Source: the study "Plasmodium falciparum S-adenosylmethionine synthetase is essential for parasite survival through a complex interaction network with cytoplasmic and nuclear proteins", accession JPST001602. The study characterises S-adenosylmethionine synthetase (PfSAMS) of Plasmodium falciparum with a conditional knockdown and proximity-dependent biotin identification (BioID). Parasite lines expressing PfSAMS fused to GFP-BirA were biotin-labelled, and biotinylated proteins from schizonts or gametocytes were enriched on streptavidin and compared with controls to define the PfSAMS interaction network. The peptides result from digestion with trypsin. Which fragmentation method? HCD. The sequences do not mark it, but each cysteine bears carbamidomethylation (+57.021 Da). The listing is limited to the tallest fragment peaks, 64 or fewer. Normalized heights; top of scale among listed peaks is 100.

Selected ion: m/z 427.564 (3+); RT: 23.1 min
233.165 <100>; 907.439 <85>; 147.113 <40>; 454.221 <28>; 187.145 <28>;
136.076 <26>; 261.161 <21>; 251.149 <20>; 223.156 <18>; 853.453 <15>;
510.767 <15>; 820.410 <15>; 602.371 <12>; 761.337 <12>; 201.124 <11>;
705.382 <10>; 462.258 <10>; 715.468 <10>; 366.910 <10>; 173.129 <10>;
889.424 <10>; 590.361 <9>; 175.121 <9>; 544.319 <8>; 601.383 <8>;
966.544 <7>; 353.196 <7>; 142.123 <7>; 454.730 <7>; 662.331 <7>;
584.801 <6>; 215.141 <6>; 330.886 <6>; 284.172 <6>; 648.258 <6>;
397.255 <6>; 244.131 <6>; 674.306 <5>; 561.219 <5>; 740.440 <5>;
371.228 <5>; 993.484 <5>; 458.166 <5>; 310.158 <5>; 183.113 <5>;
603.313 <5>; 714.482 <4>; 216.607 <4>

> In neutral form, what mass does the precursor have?
M = (m/z − 1.00728) × 3 = 1279.670 Da.

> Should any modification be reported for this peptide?
No, none.

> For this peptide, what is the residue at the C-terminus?
Lysine, K.

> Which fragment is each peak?
147.113 y1 | 462.258 y4 | 590.361 y5 | 705.382 y6 | 353.196 y6(2+) | 820.410 y7 | 907.439 y8 | 454.221 y8(2+) | 510.767 y9(2+) | 261.161 b2 | 889.424 y8-H2O | 233.165 a2 | 173.129 int IS-CO | 183.113 int IS-H2O | 201.124 int IS | 244.131 int DK

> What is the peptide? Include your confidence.
IFISDDKDSLK (prob. 0.99)